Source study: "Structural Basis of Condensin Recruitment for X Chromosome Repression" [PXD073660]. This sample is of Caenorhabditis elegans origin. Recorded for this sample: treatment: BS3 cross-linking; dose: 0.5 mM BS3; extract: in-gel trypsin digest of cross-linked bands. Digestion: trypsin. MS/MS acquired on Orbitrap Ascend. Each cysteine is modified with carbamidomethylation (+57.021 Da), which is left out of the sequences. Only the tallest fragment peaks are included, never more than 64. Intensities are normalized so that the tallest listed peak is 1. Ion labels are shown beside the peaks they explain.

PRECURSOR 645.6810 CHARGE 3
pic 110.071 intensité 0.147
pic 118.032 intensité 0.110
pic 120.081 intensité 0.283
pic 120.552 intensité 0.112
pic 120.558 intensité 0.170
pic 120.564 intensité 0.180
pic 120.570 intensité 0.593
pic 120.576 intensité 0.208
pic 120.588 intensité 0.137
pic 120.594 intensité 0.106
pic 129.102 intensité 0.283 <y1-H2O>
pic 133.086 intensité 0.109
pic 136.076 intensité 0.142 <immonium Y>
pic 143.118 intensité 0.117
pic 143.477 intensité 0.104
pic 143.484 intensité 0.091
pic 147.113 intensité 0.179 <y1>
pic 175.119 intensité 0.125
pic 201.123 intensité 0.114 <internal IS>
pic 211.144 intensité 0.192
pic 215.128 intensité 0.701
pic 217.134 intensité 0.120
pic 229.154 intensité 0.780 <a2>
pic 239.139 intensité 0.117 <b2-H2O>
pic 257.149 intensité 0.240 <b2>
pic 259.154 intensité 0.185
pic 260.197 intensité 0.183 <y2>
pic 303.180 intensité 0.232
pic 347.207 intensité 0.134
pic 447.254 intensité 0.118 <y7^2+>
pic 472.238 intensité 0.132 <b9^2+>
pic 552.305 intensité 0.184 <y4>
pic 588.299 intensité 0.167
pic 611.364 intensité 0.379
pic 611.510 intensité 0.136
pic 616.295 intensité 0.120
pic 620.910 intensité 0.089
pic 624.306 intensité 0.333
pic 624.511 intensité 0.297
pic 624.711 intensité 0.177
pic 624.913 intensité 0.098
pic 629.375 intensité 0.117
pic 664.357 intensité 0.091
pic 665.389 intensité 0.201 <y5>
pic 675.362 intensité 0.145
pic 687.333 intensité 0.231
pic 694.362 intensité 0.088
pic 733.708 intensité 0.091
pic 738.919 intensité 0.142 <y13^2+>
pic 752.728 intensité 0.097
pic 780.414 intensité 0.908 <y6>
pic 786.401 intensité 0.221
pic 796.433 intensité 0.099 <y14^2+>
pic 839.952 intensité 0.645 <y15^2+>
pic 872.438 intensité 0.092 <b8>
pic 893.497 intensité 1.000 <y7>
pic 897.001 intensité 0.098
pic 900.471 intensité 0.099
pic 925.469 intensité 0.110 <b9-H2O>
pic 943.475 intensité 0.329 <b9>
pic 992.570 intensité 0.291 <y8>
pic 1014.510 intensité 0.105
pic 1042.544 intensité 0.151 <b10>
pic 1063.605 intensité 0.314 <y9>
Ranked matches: {"(+42.01)-TISDKDGIAVIDLYELK": 0.50}